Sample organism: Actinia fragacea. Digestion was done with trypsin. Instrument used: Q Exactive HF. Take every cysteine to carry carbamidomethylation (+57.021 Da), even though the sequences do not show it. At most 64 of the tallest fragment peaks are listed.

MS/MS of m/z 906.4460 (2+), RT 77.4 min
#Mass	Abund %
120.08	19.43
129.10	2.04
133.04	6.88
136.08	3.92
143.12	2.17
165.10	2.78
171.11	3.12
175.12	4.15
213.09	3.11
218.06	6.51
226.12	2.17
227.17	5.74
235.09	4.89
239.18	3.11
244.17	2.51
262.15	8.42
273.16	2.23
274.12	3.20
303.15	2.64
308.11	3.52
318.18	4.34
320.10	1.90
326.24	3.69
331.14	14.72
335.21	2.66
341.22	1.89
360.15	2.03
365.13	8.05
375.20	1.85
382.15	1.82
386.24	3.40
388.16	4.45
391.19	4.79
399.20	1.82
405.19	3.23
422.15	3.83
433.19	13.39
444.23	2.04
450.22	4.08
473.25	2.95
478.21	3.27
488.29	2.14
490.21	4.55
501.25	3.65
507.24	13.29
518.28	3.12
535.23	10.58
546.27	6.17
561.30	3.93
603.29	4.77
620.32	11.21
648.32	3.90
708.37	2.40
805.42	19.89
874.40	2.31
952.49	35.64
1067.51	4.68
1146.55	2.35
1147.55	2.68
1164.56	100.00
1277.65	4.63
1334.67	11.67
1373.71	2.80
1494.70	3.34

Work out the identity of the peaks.
y(10)	1164.56
y(8)	952.49
y(7)	805.42
imm(F)	120.08
int. CGL	331.14
a(5)	507.24
y(12)	1334.67
a(6)	620.32
b(5)	535.23
y(2)	262.15
int. GFC	365.13
imm(C(cam))	133.04
int. CG	218.06
y(3)	391.19
y(9)	1067.51
y(11)	1277.65
b(3)	318.18
y(1)	175.12
a(4)	450.22
y(5)	561.30
b(6)	648.32
int. GFCG	422.15
int. FC	308.11
y(13)	1494.70
b(4)	478.21
b(2)	171.11
int. PD	213.09
y(10)-17	1147.55
y(6)	708.37
y(10)-18	1146.55
a(2)	143.12
int. PDF	360.15

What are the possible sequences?
LGFCGLPDFPFGLESR, probability 99%